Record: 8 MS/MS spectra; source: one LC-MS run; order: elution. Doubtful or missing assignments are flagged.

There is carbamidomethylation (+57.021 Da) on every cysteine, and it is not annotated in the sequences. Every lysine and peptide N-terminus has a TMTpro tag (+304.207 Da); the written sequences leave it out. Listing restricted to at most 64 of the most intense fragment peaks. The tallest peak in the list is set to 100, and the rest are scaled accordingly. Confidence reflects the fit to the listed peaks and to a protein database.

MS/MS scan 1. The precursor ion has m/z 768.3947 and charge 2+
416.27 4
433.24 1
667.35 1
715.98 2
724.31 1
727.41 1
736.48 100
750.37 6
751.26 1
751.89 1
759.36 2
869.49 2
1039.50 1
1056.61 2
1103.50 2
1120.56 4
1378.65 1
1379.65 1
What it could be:
1) QSM[Oxidation]PVQEPGSR, 90%
Error: +0.9 ppm
Explained intensity: 84%
Bonds covered: 3 of 10
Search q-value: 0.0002
Order taken from the database: S2-M3, P4-E7, P8-R11
Annotated peaks: {"a4": 736.48, "y4": 416.27, "b7": 1120.56, "precursor-H2O²⁺": 759.36, "b1": 433.24, "b3": 667.35}

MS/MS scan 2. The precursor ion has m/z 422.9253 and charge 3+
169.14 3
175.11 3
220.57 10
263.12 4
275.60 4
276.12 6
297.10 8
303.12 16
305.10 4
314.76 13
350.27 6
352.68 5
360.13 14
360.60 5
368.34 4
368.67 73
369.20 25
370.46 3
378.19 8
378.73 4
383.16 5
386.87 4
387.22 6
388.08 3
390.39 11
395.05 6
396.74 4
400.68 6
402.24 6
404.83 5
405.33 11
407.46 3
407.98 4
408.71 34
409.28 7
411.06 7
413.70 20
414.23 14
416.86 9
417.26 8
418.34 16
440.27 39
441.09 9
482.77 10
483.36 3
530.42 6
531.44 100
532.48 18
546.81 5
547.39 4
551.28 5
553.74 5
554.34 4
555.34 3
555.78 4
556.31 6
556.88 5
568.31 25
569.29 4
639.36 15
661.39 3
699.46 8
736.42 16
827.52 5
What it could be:
1) LLPAQHQR, 99%
Error: +0.9 ppm
Explained intensity: 60%
Bonds covered: 7 of 7
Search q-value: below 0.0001
Order taken from the database: none
Annotated peaks: {"b2": 531.44, "y6²⁺": 368.67, "y3": 440.27, "y4": 568.31, "b2 13C": 532.48, "y6": 736.42, "y2": 303.12, "b1": 418.34, "y5": 639.36, "b5²⁺": 414.23, "b3²⁺": 314.76, "a1": 390.39, "b5-H2O²⁺": 405.33, "b6²⁺": 482.77, "y3²⁺": 220.57, "y3 13C": 441.09, "b4": 699.46, "b4²⁺": 350.27, "b5": 827.52, "b7²⁺": 546.81, "y4 13C": 569.29, "y1": 175.11}

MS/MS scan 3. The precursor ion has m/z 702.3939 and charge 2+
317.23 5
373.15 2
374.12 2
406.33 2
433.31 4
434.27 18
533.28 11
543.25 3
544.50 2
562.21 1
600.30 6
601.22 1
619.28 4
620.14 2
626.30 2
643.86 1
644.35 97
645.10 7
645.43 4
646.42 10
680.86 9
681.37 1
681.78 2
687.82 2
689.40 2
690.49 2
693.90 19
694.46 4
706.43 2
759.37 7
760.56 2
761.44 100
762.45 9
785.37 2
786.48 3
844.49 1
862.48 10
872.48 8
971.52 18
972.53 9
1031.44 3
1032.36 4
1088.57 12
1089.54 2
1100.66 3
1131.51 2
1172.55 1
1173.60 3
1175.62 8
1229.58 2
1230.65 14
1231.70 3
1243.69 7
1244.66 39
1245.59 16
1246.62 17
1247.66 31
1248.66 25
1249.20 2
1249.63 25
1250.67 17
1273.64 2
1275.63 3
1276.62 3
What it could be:
1) QGESPVEVVR, 90%
Error: -0.6 ppm
Explained intensity: 7%
Bonds covered: 3 of 9
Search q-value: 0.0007
Order taken from the database: G2-E3, S4-E7, V8-R10
Annotated peaks: {"y9": 971.52, "y9 13C": 972.53, "b3": 619.28, "b1": 433.31, "b5-NH3": 786.48, "b7": 1031.44, "b3 13C": 620.14}

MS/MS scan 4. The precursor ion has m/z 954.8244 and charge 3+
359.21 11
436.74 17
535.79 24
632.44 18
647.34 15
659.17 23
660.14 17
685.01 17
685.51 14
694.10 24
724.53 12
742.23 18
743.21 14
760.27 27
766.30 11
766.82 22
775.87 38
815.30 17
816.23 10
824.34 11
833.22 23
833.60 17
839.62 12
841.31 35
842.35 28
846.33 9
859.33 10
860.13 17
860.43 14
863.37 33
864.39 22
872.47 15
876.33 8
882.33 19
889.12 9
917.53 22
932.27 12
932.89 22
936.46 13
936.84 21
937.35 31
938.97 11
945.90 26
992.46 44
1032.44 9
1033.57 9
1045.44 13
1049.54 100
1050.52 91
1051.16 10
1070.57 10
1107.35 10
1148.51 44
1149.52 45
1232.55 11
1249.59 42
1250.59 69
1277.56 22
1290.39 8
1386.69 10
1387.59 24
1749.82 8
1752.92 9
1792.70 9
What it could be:
1) GVDDNDISGDQGVTDPTPQPVK, 60%
Annotated peaks: {"a9": 1149.52, "b16²⁺": 945.90, "y7²⁺": 535.79, "y5²⁺": 436.74, "y5": 872.47, "y3": 647.34, "b16-H2O²⁺": 936.46, "b14²⁺": 839.62, "y7": 1070.57, "b7": 1033.57, "b15": 1792.70}

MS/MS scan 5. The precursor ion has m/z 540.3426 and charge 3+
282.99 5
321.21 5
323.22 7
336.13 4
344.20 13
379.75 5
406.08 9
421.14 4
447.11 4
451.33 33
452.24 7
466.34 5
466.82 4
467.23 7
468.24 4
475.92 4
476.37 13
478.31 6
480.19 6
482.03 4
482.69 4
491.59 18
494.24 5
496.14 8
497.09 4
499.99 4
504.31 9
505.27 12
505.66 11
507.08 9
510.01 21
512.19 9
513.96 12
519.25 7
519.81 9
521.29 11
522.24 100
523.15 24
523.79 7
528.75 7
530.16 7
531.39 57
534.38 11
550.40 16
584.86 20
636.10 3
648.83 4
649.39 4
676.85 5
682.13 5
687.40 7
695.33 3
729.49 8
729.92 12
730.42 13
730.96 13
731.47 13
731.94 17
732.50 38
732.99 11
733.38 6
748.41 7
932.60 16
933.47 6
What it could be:
1) SVLSGLAHVK, 99%
Error: -0.2 ppm
Explained intensity: 20%
Bonds covered: 4 of 9
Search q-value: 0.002
Order taken from the database: S1-G5, L6-A7
Annotated peaks: {"y1": 451.33, "b9²⁺": 584.86, "b7": 932.60, "y2": 550.40, "b5-H2O": 730.42, "y3²⁺": 344.20, "precursor-H2O³⁺": 534.38, "y1 13C": 452.24, "y3": 687.40, "b5": 748.41, "b7 13C": 933.47, "b7²⁺": 466.82}

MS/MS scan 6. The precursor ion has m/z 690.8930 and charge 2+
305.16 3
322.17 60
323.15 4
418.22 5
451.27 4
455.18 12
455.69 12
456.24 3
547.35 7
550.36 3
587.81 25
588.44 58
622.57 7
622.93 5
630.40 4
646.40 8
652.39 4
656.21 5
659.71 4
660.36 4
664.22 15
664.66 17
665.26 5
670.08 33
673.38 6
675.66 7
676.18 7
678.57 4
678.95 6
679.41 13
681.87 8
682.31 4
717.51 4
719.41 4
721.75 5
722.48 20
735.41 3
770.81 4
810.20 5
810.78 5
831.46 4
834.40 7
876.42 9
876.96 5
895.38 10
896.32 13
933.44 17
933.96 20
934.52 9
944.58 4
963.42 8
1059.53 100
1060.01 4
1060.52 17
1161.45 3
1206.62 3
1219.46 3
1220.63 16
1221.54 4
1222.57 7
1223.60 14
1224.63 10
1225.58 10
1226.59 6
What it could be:
1) LEVANLDFR, 99%
Error: -1.4 ppm
Explained intensity: 33%
Bonds covered: 8 of 8
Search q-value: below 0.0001
Order taken from the database: none
Annotated peaks: {"b7": 1059.53, "y2": 322.17, "y5": 664.22, "y8": 963.42, "b3": 646.40, "precursor-H2O²⁺": 681.87, "b2": 547.35, "y7": 834.40, "b1": 418.22, "b6": 944.58, "b5": 831.46, "y2-NH3": 305.16, "y4": 550.36, "b8": 1206.62, "y6": 735.41}

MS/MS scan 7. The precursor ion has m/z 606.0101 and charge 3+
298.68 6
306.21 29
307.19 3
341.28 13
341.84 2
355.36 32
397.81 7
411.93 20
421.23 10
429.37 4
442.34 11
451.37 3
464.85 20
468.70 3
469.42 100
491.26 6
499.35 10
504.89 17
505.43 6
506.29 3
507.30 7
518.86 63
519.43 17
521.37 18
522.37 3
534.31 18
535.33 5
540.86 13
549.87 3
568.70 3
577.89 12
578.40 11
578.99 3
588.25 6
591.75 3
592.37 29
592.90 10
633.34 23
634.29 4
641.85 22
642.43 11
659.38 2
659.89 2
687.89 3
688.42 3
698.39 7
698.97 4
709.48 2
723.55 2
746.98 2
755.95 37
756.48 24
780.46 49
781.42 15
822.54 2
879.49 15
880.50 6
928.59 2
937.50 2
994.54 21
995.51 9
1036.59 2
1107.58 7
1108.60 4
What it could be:
1) HGPLLDVFVLDMR, 99%
Error: +2.6 ppm
Explained intensity: 71%
Bonds covered: 11 of 12
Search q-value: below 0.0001
Order taken from the database: M12-R13
Annotated peaks: {"b6²⁺": 469.42, "b7²⁺": 518.86, "y6": 780.46, "b11²⁺": 755.95, "b4²⁺": 355.36, "b8²⁺": 592.37, "y2": 306.21, "y5": 633.34, "b9²⁺": 641.85, "y8": 994.54, "b5²⁺": 411.93, "y4": 534.31, "y6 13C": 781.42, "y7": 879.49, "b3-H2O": 578.40, "b1": 442.34, "b2": 499.35, "y3": 421.23, "y8 13C": 995.51, "y9": 1107.58, "b10²⁺": 698.39, "b3²⁺": 298.68, "y7 13C": 880.50, "y4 13C": 535.33, "y5 13C": 634.29, "y9 13C": 1108.60, "y12²⁺": 687.89, "b7": 1036.59, "b11-H2O²⁺": 746.98, "b4": 709.48, "b6": 937.50, "y11²⁺": 659.38, "b5": 822.54}

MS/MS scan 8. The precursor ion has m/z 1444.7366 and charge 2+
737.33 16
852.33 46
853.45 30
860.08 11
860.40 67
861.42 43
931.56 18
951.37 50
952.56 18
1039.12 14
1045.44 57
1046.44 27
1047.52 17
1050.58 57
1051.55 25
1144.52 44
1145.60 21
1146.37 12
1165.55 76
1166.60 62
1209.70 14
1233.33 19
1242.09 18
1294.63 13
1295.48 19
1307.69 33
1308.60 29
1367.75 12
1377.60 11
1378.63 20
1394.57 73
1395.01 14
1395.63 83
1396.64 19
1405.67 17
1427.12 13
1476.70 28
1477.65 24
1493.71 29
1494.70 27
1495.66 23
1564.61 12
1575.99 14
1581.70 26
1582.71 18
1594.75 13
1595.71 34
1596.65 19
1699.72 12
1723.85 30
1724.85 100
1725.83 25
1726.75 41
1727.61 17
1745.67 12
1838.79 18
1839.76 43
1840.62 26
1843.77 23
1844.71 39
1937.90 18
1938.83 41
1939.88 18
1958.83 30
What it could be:
1) GVFEDVVDETVSYVNAPLFAQER, 99%
Error: +0.8 ppm
Explained intensity: 64%
Bonds covered: 13 of 22
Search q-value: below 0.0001
Order taken from the database: G1-E4, P17-R23
Annotated peaks: {"b10": 1395.63, "b8": 1165.55, "y12": 1394.57, "y7": 860.40, "b8 13C": 1166.60, "b7": 1050.58, "y9": 1045.44, "b6": 951.37, "b5": 852.33, "y10": 1144.52, "y7 13C": 861.42, "b13-H2O": 1726.75, "y11": 1307.69, "y15": 1723.85, "b5 13C": 853.45, "y11 13C": 1308.60, "y13": 1493.71, "b11-H2O or y13-NH3": 1476.70, "y9 13C": 1046.44, "b12": 1581.70, "b7 13C": 1051.55, "b14": 1843.77, "y10 13C": 1145.60, "b10-NH3": 1378.63, "b10 13C": 1396.64, "y8": 931.56, "y17": 1937.90, "b12 13C": 1582.71, "y16": 1838.79, "b6 13C": 952.56, "b13-H2O 13C": 1727.61, "b4": 737.33, "b9": 1294.63, "y14": 1594.75, "b10-H2O or y12-NH3": 1377.60}

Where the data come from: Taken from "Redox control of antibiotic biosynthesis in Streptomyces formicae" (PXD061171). The origin of the sample is Streptomyces formicae. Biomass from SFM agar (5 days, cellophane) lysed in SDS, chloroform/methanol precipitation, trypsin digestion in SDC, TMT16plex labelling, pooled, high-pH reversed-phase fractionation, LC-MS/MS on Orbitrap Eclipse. The sample: material: whole-cell biomass; medium: SFM agar; time: 5 days growth. Peptides were generated by digestion with trypsin. Acquisition details: instrument Orbitrap Eclipse, fragmentation CID. MS2 resolution: low (0.5 m/z tolerance).